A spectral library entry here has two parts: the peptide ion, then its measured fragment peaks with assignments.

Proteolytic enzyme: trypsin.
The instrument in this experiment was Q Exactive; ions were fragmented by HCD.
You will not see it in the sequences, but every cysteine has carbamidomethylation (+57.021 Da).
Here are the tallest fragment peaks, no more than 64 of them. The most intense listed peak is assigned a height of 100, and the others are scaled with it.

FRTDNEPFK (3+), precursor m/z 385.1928
84.044 61 imm. E-H2O
84.081 63 imm. K-NH3
85.028 8
86.096 63
87.055 18 imm. N
88.039 12 imm. D
102.055 100 imm. E
110.071 40
112.087 4 imm. R-NH3
120.081 99 imm. F
127.086 4
129.102 68 y1-H2O+
130.050 8
130.065 14
130.086 52 y1-NH3+
136.076 52
147.113 91 y1+
155.081 15
156.076 9
159.091 23
166.061 9
170.060 5
173.128 4
196.121 20 y3++
204.134 18
209.092 5
215.139 33
217.082 7 int(TD)
217.134 56 int(PF-CO)
223.155 5
245.128 28 int(PF)
249.160 14
251.151 14
254.150 5
260.197 13
263.139 6
272.160 13
276.171 7 y2-H2O+
287.151 28 b2-NH3+
292.692 5
294.181 58 y2+
304.177 14 b2+
359.661 6
373.182 8 int(RTD)
390.214 5
391.234 69 y3+
405.224 6 b3+
448.267 5
487.225 5 int(RTDN)
490.250 7
491.253 10
493.242 5
502.268 16 y4-H2O+
520.252 50 b4+
537.276 5
597.247 6
599.251 5
604.335 6
616.279 7 b5-H2O+
617.270 15 b5-NH3+
634.294 69 b5+
735.342 4 a6+
746.313 11 b6-NH3+
763.341 4 b6+
Est. probability: 0.99

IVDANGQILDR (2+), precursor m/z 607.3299
84.081 4
86.097 100 imm. L/I
87.056 2 imm. N
88.040 2 imm. D
100.076 3
101.071 5 imm. Q
120.081 3
129.067 2
129.103 9
130.087 3
136.076 2
145.098 7
147.113 10
149.045 2
155.082 2
158.093 2 y1-NH3+
159.077 3 int(DA-CO)
167.056 2
173.093 10
173.129 6
175.120 19 y1+
183.114 2
185.165 73 a2+
186.088 4 int(AN)
187.073 3 int(DA)
200.140 3
201.124 20
213.160 23 b2+
215.103 3 int(VD)
225.043 5
239.095 6
261.161 2
269.187 4
273.122 2 y2-NH3+
276.172 6
286.142 2 int(VDA)
287.137 2
290.147 5 y2+
294.182 42
299.062 2
299.174 2 int(GQI)
301.115 2 int(DAN)
314.208 24
328.188 15 b3+
399.226 2 b4+
403.231 7 y3+
407.267 14
410.189 2
433.285 2
461.280 3
516.318 8 y4+
523.262 2
636.354 3
644.377 3 y5+
701.396 15 y6+
741.388 3
798.426 2
815.439 14 y7+
869.440 2
886.476 11 y8+
888.462 2
984.477 7 y9-NH3+
1001.505 43 y9+
1100.568 5 y10+
Est. probability: 0.99

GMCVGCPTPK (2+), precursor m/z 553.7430
84.081 9 imm. K-NH3
86.096 15
104.053 6 imm. M
110.071 9
113.071 90
116.016 5
120.081 8
129.102 13 y1-H2O+
130.086 5 y1-NH3+
133.043 100 imm. C(cam)
136.076 8
141.102 6
143.118 3
147.113 12 y1+
161.074 48 a2+
167.093 4
169.097 9
171.113 7 int(PT-CO)
175.118 4
181.097 4 int(PT-H2O)
186.124 26
189.069 24 b2+
199.108 8 int(PT)
201.087 4
203.102 4
206.095 10
207.115 6
214.117 6
215.085 7
218.059 9 int(GC)
226.155 12 y2-H2O+
231.097 7
232.112 60 int(CV-CO)
235.108 5
238.129 4
244.166 66 y2+
251.067 3
258.091 25 int(CP)
260.106 11 int(CV)
266.126 9
317.128 12 int(CVG)
321.105 4 a3+
327.167 3
345.214 3 y3+
349.100 29 b3+
355.198 7
357.158 5
359.138 4 int(CPT)
383.113 7
398.241 3
416.159 4 int(GCPT)
424.255 19 y4-H2O+
429.282 3
442.266 24 y4+
459.713 4 y8++
477.158 5 int(CVGC)
555.363 10
602.295 8 y5+
618.355 3
641.308 4 y6-H2O+
659.318 82 y6+
758.386 38 y7+
891.453 12
918.417 26 y8+
Est. probability: 0.99

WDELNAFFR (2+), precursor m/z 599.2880
84.045 11 imm. E-H2O
84.081 13
86.097 83 imm. L/I
87.056 8 imm. N
89.060 25
102.055 8 imm. E
104.071 13
109.029 10
110.072 7
112.112 9
116.071 9
120.081 74 imm. F
129.103 13
130.066 32
130.087 6
132.081 19
133.086 23
136.076 25
146.097 78
147.113 7
153.055 8
159.092 100 imm. W
166.087 26
170.061 51
172.097 7
175.120 30 y1+
177.112 7
187.072 8
191.118 10
202.087 9
215.140 6
219.114 12
239.150 7
246.134 19
257.093 6
259.183 71
260.172 16
281.114 8
283.176 7
285.088 55
287.176 15
302.117 22 b2+
305.162 6 y2-NH3+
322.188 10 y2+
327.203 11
380.245 6
386.136 17
396.120 12
414.130 18
431.159 12 b3+
455.728 8
469.258 20 y3+
540.294 24 y4+
567.305 6
654.339 46 y5+
712.348 8
739.341 6
767.421 36 y6+
813.391 11
878.454 6 y7-H2O+
896.463 33 y7+
910.448 51
912.445 9
1011.492 25 y8+
Est. probability: 0.99

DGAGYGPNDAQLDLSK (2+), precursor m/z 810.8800
120.081 32
124.870 14
127.039 16
127.086 21
129.103 61 y1-H2O+
136.076 60 imm. Y
138.055 22
147.113 25 y1+
161.891 17
167.225 18
168.066 18
171.114 19
173.056 57 b2+
183.149 25
186.125 71
193.098 24
203.067 19
204.087 28
206.934 19
207.266 18
212.105 21
214.120 63
228.136 39
233.094 23
234.146 42 y2+
242.152 38
244.093 50 b3+
248.162 24
253.307 21
253.888 24
267.759 22
283.105 31 b4-H2O+
291.100 30
301.116 52 b4+
311.170 23
313.186 30 int(AQL)
347.230 48 y3+
362.136 49
384.154 36 int(GPND)
461.241 25
542.285 26
550.781 30 y10++
575.343 45 y5+
593.309 30
889.473 52 y8+
943.460 38
944.449 60
1003.497 32 y9+
1100.559 66 y10+
1157.576 100 y11+
Est. probability: 0.99